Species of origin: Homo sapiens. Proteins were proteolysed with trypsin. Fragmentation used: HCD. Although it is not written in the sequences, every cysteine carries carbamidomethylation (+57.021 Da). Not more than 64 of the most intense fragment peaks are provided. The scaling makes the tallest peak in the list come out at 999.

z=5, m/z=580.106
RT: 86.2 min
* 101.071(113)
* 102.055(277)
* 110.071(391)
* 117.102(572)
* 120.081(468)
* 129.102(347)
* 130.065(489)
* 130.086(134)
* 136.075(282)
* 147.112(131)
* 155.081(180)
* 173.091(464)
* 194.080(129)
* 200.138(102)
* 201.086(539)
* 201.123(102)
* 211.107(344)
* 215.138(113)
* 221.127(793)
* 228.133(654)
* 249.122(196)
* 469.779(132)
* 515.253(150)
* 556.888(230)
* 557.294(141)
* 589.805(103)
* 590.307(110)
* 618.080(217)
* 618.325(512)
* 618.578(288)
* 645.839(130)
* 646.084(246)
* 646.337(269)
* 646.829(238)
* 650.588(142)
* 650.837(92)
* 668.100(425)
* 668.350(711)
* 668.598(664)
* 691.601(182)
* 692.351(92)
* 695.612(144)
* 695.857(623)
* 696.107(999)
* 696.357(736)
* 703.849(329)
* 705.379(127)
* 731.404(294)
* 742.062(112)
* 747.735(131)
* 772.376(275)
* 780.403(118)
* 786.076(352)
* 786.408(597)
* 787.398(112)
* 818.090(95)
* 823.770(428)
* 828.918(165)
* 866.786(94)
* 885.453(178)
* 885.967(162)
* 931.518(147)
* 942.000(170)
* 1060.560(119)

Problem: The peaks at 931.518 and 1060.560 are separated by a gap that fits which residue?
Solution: The spacing comes out at 129.042. That corresponds to glutamate (E), residue mass 129.043.

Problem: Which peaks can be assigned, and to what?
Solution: 101.071 = imm. Q, 102.055 = imm. E, 110.071 = imm. H, 129.102 = y1-18, 130.086 = y1-17, 147.112 = y1, 200.138 = a2, 211.107 = b2-17, 228.133 = b2, 515.253 = y13(3+), 618.325 = y5, 646.829 = y11(2+), 703.849 = y12(2+), 731.404 = y6, 747.735 = y19(3+), 772.376 = y13(2+), 786.076 = y20(3+), 786.408 = y20(3+) isotope, 823.770 = y21(3+), 828.918 = y14(2+), 866.786 = y22(3+), 885.453 = y15(2+), 931.518 = y8, 942.000 = y16(2+), 1060.560 = y9

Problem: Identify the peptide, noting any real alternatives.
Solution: VQAELDETKIILHNTMESLLERGEK
Conf.: very strong, 99%